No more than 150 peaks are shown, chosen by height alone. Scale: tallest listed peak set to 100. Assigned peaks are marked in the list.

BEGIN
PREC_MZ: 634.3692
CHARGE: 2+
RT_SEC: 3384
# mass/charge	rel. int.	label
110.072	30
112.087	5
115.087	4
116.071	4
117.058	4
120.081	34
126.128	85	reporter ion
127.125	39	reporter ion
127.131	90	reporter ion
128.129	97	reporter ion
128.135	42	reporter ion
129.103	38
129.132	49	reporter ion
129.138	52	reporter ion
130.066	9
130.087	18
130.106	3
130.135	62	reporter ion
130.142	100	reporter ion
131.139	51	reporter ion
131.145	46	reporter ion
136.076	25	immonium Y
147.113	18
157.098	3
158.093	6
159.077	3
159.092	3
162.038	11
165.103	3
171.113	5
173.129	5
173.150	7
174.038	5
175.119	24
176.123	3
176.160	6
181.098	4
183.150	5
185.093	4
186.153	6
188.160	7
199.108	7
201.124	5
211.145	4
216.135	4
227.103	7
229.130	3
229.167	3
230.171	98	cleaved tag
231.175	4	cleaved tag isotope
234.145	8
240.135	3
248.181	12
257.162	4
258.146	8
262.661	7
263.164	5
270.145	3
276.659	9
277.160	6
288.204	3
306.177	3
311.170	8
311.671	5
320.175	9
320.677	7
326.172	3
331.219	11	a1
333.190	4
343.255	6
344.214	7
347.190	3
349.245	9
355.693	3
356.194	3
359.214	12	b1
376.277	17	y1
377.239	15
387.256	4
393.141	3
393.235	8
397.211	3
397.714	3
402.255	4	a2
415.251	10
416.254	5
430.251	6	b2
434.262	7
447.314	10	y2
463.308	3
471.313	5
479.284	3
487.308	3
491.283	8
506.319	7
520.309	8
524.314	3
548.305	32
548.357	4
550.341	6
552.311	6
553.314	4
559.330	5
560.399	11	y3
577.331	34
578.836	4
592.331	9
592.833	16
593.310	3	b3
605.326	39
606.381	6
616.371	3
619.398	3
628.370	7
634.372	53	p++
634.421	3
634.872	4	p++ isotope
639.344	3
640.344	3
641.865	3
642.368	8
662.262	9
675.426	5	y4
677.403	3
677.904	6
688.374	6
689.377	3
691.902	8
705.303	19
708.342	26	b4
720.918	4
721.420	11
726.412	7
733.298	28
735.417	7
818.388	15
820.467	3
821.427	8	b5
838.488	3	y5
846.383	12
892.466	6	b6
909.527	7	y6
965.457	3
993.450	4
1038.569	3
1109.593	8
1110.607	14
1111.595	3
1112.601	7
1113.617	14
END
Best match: (+229.16)-EAYDLAK(+229.16)
How sure: firm, 99%
PTMs: a TMT 6/10/11-plex tag on the N-terminus and a TMT 6/10/11-plex tag on K7
Elemental formula: C52[13C]8H96N10[15N]2O17
From protein: Kinesin light chain (Klc, P46824)
Protein positions: 469-475
Taxon: Drosophila melanogaster
Order taken from the database: none

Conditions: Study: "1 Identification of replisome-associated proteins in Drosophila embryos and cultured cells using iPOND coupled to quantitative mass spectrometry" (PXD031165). Material from Drosophila melanogaster was analysed. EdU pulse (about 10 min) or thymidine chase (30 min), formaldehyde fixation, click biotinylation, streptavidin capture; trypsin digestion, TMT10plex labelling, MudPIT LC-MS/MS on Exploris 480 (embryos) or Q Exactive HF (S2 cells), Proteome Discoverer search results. Experimental condition: extract: iPOND streptavidin pull-down of EdU-labelled nascent chromatin; multiplexed conditions: EdU pulse and thymidine chase replicates. The proteins underwent trypsin digestion. Fragment ions were generated by HCD.